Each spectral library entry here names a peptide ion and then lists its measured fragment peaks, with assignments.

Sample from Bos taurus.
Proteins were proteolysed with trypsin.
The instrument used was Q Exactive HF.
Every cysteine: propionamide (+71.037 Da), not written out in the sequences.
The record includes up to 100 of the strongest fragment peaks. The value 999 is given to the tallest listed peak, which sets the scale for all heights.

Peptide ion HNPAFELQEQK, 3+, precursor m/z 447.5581
101.071 178 Imm-Q
102.055 334 Imm-E
110.071 214 Imm-H
112.086 53
115.087 556
119.213 51
120.081 999 Imm-F
121.870 48
128.082 69
129.065 92
129.103 376 y1-H2O
130.050 63
130.066 86
130.086 138 y1-NH3
132.081 64
136.076 231
142.516 54
143.082 539
143.117 55
147.076 182
147.113 406 y1
149.023 117
157.060 91
157.133 148
158.092 54
165.871 57
169.097 76
173.128 662
175.071 91
175.118 311
187.143 86
196.605 85
197.127 78
201.123 196
212.103 63
212.964 184
214.118 137
228.097 108
240.094 79
249.123 66
252.109 487 b2
257.159 80 y2-H2O
258.111 97
258.142 116 y2-NH3
275.172 93 y2
331.147 54 b3-H2O
349.161 150 b3
359.029 113
361.026 284
386.205 113 y3-H2O
401.196 64
403.232 63
404.213 73 y3
420.196 402 b4
421.207 97
433.680 89
474.269 117
514.263 94 y4-H2O
515.248 116 y4-NH3
532.270 112 y4
535.248 74
567.269 307 b5
618.362 99
619.362 110
625.397 52
645.352 140 y5
648.334 111
680.360 207
694.352 568
696.311 129 b6
719.369 164
733.394 64
751.395 244
756.391 77 y6-H2O
774.398 70 y6
Certainty: near certain

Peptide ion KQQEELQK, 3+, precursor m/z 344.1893
72.081 289
74.060 29 y1(2+)
84.045 966 Imm-E-H2O
84.051 44
84.081 681 Imm-K-NH3
85.029 59
86.097 862 Imm-L/I
88.040 28
101.071 276 Imm-Q
101.108 99 a1
102.055 999 Imm-E
110.071 31
112.076 46
112.087 29
115.086 35
129.066 129
129.102 825 y1-H2O
130.050 172
130.087 237 y1-NH3
131.118 101
136.076 297
146.093 45
147.077 28
147.100 41
147.113 456 y1
157.098 49
175.119 42
193.114 33 b3(2+)
194.632 59 y3(2+)
195.075 49
195.112 118
197.128 93
205.098 40
212.139 85
212.967 107
213.086 50
213.123 34
217.605 55
222.124 120
225.124 115
226.121 29
235.146 109
239.150 203 b2-H2O
240.098 81
240.134 367 b2-NH3
241.082 196
242.149 173
257.130 44
257.161 653 b2
258.111 47
258.144 748 y2-NH3
259.094 34
273.121 69
274.188 126
275.170 244 y2
281.636 43
286.142 28
290.641 29
308.159 41
320.658 32
321.153 56
323.172 48
326.172 43
329.663 140
341.182 40
350.181 29
351.167 84
352.114 88
352.666 37
353.178 50
353.220 78
359.192 34
361.178 35
367.209 52 b3-H2O
368.194 144 b3-NH3
369.138 42
385.219 212 b3
386.215 33
388.255 447 y3
419.191 76
423.190 40
424.192 93
443.219 32 y7-NH3(2+)
479.221 43
496.253 56 b4-H2O
497.238 103 b4-NH3
499.286 209 y4-H2O
514.260 131 b4
517.299 176 y4
522.261 40
523.262 76
524.257 39
530.225 29
532.285 43
589.304 212
608.265 44
610.319 72
626.277 39 b5-NH3
628.328 39 y5-H2O
643.304 73 b5
Certainty: near certain